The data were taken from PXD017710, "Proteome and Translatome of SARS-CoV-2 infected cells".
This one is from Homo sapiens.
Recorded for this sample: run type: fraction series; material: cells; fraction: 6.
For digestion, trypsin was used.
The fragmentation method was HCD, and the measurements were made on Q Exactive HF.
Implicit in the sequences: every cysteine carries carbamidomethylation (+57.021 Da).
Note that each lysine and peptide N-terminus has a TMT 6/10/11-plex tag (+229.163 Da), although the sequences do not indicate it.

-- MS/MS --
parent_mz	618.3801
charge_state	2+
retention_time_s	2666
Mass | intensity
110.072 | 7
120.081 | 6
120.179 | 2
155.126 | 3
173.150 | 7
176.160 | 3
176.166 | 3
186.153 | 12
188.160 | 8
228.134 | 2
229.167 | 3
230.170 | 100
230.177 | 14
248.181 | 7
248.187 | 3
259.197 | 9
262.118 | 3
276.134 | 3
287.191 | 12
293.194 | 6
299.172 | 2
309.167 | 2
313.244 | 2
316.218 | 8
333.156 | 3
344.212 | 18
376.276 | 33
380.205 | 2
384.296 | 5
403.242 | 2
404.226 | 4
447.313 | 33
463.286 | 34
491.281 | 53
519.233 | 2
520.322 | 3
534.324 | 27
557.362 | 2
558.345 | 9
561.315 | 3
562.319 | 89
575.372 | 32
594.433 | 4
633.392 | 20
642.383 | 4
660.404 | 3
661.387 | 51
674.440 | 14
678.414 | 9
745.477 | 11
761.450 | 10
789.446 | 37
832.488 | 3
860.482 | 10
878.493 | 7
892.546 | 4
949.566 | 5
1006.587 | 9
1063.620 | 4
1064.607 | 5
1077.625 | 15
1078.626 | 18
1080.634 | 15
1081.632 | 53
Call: GGFAVQAK
Match probability: 99%
PTMs: only the fixed ones; Molecular formula: C51[13C]8H96N12[15N]2O14; Calculated monoisotopic mass: 1234.7440 Da; Mass error: +1.4 ppm; Intensity explained: 71%; Bond coverage: 7 of 7; Protein: Ribosome biogenesis protein BRX1 homolog (BRIX1, Q8TDN6); Taxon: Homo sapiens; Neutral mass: 1234.746 Da; Stretches of unproven order: none
Annotated peaks: [(376.276, "y1"), (447.313, "y2"), (575.372, "y3"), (674.440, "y4"), (745.477, "y5"), (892.546, "y6"), (949.566, "y7"), (287.191, "b1"), (344.212, "b2"), (491.281, "b3"), (562.319, "b4"), (661.387, "b5"), (789.446, "b6"), (860.482, "b7"), (557.362, "y3-H2O"), (558.345, "y3-NH3"), (259.197, "a1"), (316.218, "a2"), (463.286, "a3"), (534.324, "a4"), (633.392, "a5"), (761.450, "a6"), (832.488, "a7"), (228.134, "internal-VQ"), (276.134, "internal-GFA"), (299.172, "internal-AVQ"), (120.081, "imm(F)"), (230.170, "whole tag")]